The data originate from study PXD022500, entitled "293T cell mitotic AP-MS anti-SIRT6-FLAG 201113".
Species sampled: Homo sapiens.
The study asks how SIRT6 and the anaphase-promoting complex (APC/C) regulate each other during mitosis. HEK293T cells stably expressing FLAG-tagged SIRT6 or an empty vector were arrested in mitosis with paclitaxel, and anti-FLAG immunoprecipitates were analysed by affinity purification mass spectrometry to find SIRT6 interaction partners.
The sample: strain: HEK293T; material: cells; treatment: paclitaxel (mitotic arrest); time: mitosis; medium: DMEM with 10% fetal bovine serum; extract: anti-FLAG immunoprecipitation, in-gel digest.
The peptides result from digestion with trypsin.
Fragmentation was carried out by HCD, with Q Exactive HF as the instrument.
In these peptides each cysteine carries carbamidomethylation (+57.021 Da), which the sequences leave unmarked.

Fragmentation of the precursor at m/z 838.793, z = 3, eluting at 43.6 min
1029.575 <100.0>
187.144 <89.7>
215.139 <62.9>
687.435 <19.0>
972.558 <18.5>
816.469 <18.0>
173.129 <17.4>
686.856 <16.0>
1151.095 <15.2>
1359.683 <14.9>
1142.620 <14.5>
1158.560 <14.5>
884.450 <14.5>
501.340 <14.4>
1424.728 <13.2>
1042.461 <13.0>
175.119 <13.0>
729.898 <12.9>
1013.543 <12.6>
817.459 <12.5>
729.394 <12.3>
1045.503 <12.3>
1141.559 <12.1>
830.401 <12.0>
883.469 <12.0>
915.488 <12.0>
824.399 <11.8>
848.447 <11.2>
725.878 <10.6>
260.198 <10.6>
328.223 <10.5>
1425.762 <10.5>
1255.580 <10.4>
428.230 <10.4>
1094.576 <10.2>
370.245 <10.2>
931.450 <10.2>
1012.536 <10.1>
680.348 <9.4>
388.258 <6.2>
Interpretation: TLLTEKKEGEENIGGVEWLQIK
Confidence in the match: highly likely, 90%
Close rivals: -
Molecular formula: C112H184N28O37
Monoisotopic mass: 2513.3377 Da
Explained intensity: 54%
Backbone bonds with an ion: 9 of 21
Protein match: General transcription factor 3C polypeptide 6 (GTF3C6, Q969F1)
Location: 108-129
Organism: Homo sapiens
Measured neutral mass: 2513.357 Da
Fragment matches: 260.198 = y2 | 388.258 = y3 | 501.340 = y4 | 816.469 = y6 | 972.558 = y8 | 1029.575 = y9 | 215.139 = b2 | 328.223 = b3 | 686.856 = b12(2+) | 370.245 = y3-H2O | 1012.536 = y9-NH3 | 187.144 = a2 | 428.230 = internal WLQ | 1013.543 = y9-NH3 13C